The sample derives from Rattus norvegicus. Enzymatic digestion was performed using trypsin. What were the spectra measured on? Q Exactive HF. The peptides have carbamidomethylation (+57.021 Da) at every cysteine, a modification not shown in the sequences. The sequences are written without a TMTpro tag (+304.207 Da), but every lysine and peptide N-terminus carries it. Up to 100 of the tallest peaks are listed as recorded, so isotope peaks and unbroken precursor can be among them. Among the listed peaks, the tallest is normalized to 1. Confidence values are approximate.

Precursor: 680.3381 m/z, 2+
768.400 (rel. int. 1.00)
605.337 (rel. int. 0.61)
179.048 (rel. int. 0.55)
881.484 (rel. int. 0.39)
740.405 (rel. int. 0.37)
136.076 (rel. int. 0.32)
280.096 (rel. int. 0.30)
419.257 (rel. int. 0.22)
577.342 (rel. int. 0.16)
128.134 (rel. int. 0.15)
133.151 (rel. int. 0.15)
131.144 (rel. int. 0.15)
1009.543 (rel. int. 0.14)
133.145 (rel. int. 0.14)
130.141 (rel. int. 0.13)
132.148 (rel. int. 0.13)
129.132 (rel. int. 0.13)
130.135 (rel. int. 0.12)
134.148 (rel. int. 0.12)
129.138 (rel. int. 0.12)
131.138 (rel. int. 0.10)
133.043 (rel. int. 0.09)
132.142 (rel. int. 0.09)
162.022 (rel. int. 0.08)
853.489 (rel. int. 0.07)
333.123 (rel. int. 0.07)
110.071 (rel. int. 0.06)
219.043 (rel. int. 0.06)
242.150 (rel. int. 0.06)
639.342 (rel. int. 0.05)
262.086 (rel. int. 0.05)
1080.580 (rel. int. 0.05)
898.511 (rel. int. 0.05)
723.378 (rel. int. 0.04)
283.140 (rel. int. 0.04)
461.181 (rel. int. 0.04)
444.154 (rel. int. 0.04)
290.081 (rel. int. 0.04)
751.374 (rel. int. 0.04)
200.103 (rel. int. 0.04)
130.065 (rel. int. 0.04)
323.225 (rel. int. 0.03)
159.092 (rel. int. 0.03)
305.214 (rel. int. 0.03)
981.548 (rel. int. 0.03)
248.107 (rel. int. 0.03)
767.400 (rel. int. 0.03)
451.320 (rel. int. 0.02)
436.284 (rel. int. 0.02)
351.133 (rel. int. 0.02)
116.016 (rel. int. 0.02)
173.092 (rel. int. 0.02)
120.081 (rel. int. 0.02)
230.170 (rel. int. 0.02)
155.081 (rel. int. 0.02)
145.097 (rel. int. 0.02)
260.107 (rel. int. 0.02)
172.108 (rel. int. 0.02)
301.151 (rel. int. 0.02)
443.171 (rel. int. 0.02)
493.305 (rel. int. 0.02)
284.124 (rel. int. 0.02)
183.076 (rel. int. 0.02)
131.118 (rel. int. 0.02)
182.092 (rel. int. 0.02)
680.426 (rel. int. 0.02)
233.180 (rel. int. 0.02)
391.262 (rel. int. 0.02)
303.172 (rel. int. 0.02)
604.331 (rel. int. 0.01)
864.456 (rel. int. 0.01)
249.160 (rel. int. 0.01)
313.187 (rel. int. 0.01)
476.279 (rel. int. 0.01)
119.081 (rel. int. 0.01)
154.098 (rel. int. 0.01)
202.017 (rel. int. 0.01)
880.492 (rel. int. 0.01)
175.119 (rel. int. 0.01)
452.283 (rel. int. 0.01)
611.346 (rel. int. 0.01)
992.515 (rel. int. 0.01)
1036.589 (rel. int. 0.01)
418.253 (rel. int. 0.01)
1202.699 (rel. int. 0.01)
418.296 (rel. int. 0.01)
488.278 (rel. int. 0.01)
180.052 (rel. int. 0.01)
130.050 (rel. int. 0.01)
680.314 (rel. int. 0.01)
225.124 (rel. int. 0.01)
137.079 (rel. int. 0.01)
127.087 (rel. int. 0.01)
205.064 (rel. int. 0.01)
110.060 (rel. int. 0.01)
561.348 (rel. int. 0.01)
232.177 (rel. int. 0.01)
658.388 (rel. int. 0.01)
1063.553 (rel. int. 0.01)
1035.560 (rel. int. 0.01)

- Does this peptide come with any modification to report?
  No, none to report.

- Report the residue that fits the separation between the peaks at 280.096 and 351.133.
  The residue matching the gap of 71.037 is alanine (A), residue mass 71.037.

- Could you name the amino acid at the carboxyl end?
  C, cysteine.

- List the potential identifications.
  NWYIQATC
Assignment confidence: 99%

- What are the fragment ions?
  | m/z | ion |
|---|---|
| 768.400 | b3 |
| 605.337 | b2 |
| 179.048 | y1 |
| 881.484 | b4 |
| 740.405 | a3 |
| 136.076 | Imm-Y |
| 280.096 | y2 |
| 419.257 | b1 |
| 577.342 | a2 |
| 128.134 | tag reporter |
| 133.151 | tag reporter |
| 131.144 | tag reporter |
| 1009.543 | b5 |
| 133.145 | tag reporter |
| 130.141 | tag reporter |
| 132.148 | tag reporter |
| 129.132 | tag reporter |
| 130.135 | tag reporter |
| 134.148 | tag reporter |
| 129.138 | tag reporter |
| 131.138 | tag reporter |
| 133.043 | Imm-C(cam) |
| 132.142 | tag reporter |
| 853.489 | a4 |
| 333.123 | y3-18 |
| 242.150 | internal IQ |
| 262.086 | y2-18 |
| 1080.580 | b6 |
| 283.140 | internal QAT-18 |
| 461.181 | y4-18 |
| 751.374 | b3-17 |
| 200.103 | internal QA |
| 159.092 | Imm-W |
| 305.214 | whole tag |
| 981.548 | a5 |
| 351.133 | y3 |
| 173.092 | internal AT |
| 155.081 | internal AT-18 |
| 145.097 | internal AT-28 |
| 172.108 | internal QA-28 |
| 301.151 | internal QAT |
| 391.262 | a1 |
| 864.456 | b4-17 |
| 313.187 | internal IQA |
| 992.515 | b5-17 |
| 180.052 | y1 13C |
| 137.079 | Imm-Y 13C |
| 1063.553 | b6-17 |

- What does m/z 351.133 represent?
  Peak at m/z 351.133, assigned y3: the last 3 residues (ATC), charge 1+.